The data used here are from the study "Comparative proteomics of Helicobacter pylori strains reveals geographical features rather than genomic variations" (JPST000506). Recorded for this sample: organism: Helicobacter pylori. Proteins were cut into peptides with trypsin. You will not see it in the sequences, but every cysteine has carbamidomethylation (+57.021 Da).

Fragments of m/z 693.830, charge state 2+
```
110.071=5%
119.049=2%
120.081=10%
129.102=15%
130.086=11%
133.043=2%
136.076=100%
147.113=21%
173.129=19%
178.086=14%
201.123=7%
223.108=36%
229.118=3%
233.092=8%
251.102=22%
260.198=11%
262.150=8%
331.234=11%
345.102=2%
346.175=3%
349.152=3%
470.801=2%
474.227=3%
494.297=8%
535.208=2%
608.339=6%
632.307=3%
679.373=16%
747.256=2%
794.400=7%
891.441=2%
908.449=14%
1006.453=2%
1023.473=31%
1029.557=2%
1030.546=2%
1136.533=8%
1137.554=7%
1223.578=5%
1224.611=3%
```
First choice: YSIDNDANYALK
Certainty: 0.99
Theoretical neutral mass: 1385.6463 Da | Bond coverage: 11 of 11 | Protein: Tol-Pal system protein TolB (tolB, O25751) | Residues: 37-48 | Protein's organism: Helicobacter pylori | Measured neutral mass: 1385.645 Da | Residues whose order the peaks leave open: none
Fragment matches: y1-H2O at 129.102; y1-NH3 at 130.086; Imm-Y at 136.076; y1 at 147.113; int SI-CO at 173.129; int SI at 201.123; a2 at 223.108; int ID at 229.118; b2-H2O at 233.092; b2 at 251.102; y2 at 260.198; y3 at 331.234; int DND at 345.102; b3-H2O at 346.175; int ANY at 349.152; y4 at 494.297; y5 at 608.339; y6 at 679.373; y7 at 794.400; y8 at 908.449; y9-NH3 at 1006.453; y9 at 1023.473; y11 at 1223.578